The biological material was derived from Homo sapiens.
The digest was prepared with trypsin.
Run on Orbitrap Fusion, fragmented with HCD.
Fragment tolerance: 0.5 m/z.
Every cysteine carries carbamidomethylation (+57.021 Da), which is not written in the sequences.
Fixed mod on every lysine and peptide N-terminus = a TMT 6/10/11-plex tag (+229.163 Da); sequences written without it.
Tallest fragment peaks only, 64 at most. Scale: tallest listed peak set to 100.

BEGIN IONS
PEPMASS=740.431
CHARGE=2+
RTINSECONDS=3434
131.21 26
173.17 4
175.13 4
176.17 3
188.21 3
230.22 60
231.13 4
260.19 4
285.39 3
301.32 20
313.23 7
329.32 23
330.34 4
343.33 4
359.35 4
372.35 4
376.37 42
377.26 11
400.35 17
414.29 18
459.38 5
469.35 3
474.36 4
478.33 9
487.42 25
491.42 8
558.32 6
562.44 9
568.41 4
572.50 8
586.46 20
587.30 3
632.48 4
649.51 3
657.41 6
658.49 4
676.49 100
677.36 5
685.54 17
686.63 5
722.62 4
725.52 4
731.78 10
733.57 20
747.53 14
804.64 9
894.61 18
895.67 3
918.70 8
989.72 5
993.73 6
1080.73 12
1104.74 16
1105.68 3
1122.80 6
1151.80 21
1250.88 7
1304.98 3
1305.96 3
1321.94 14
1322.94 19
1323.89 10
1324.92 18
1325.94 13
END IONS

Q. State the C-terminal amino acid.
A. Residue: lysine (K).

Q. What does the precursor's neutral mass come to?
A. The expression (m/z − 1.00728) × 2 evaluates to 1478.847 Da.

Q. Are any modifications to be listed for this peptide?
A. No, there is none to report.

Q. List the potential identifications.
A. VASVFANADK (secure)

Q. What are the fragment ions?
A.
m/z 376.37: y1+
m/z 491.42: y2+
m/z 562.44: y3+
m/z 676.49: y4+
m/z 747.53: y5+
m/z 894.61: y6+
m/z 993.73: y7+
m/z 1080.73: y8+
m/z 1151.80: y9+
m/z 329.32: b1+
m/z 400.35: b2+
m/z 487.42: b3+
m/z 586.46: b4+
m/z 733.57: b5+
m/z 804.64: b6+
m/z 918.70: b7+
m/z 989.72: b8+
m/z 1104.74: b9+
m/z 359.35: y1-NH3+
m/z 474.36: y2-NH3+
m/z 469.35: b3-H2O+
m/z 568.41: b4-H2O+
m/z 301.32: a1+
m/z 372.35: a2+
m/z 459.38: a3+
m/z 731.78: p-H2O++
m/z 377.26: y1+ isotope
m/z 587.30: b4+ isotope
m/z 677.36: y4+ isotope
m/z 895.67: y6+ isotope
m/z 1105.68: b9+ isotope

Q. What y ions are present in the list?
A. y1, y2, y3, y4, y5, y6, y7, y8 and y9.

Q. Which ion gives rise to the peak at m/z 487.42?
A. The ion b3+ gives the peak at m/z 487.42; it corresponds to the first 3 residues (VAS), charge 1+.

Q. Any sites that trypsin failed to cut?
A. No site was missed.

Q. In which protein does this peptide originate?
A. Protein polybromo-1 (PBRM1, Q86U86), residues 1097 to 1106.